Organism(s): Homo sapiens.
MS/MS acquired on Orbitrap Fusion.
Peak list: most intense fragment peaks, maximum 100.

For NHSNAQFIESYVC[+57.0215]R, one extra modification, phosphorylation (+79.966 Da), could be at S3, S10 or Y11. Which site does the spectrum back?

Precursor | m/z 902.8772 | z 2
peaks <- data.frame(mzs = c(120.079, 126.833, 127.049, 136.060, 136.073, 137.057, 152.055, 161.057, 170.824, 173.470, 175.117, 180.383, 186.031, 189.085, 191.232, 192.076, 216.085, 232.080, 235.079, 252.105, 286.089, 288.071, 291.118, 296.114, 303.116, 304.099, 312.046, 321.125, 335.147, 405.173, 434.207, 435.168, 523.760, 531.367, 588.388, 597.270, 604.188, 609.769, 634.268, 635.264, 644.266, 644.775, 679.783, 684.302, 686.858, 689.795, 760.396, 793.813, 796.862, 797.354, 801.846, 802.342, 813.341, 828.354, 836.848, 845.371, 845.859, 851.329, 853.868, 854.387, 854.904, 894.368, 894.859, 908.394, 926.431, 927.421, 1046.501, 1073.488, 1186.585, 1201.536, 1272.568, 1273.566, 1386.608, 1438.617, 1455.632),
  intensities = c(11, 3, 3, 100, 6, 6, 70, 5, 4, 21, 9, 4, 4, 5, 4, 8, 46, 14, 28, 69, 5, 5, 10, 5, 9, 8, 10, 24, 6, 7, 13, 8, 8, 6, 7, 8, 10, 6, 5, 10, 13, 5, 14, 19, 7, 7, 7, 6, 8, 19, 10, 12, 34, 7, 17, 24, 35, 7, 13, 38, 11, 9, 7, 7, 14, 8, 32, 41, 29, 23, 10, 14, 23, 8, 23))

The site is S3, that is, NHS[+79.9663]NAQFIESYVC[+57.0215]R. Ion(s) y6 at 813.341, y8 at 1073.488 and y11 at 1386.608: match for S3, no match for S10. For y6 at 813.341, y8 at 1073.488 and y11 at 1386.608, S3 gives a match and placement on Y11 gives none.

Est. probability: 0.99
What each peak is:
immonium F: 120.079
immonium Y: 136.073
y1: 175.117
b2-NH3: 235.079
b2: 252.105
b3-H3PO4: 321.125
y2: 335.147
y3: 434.207
b4-H3PO4: 435.168
y4: 597.270
b5: 604.188
b6-H3PO4: 634.268
y5: 684.302
y13-H3PO4 2+: 796.862
y6: 813.341
y13-H2O 2+: 836.848
y13 2+: 845.859
precursor-H3PO4 2+: 853.868
precursor-NH3 2+: 894.368
precursor-NH3 2+ 13C: 894.859
y7-H2O: 908.394
y7: 926.431
y7 13C: 927.421
y8: 1073.488
y9: 1201.536
y10: 1272.568
b11-H3PO4: 1273.566
y11: 1386.608
y12-H3PO4: 1455.632